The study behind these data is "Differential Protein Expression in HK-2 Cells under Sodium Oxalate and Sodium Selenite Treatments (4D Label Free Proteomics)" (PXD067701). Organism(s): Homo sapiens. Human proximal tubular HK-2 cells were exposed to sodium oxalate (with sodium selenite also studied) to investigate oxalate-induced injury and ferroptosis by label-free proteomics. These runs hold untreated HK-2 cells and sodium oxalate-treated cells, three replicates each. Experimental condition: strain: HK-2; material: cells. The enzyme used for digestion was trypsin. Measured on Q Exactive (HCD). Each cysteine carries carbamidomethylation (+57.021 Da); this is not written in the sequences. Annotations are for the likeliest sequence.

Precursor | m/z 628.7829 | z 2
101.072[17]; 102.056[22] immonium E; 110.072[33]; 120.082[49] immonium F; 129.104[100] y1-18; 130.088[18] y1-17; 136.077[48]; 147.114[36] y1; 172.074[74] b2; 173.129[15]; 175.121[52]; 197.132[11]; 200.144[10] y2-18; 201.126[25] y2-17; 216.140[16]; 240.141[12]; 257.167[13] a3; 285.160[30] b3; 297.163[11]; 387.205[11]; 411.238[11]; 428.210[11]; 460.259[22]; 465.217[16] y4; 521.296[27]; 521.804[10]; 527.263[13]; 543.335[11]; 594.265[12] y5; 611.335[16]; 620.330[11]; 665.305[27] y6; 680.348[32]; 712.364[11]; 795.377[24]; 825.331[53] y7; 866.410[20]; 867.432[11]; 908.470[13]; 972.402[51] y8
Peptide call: GNIFCAECSAK
Confidence in the match: confident
Molecular formula: C51H81N15O18S2; Monoisotopic mass: 1255.5325 Da; Error: +14.9 ppm; Explained intensity: 53%; Protein match: Early endosome antigen 1 (EEA1, Q15075); Residues: 1378-1388; Species: Homo sapiens; Precursor neutral mass: 1255.551 Da; Peptide ends: one end was not made by the enzyme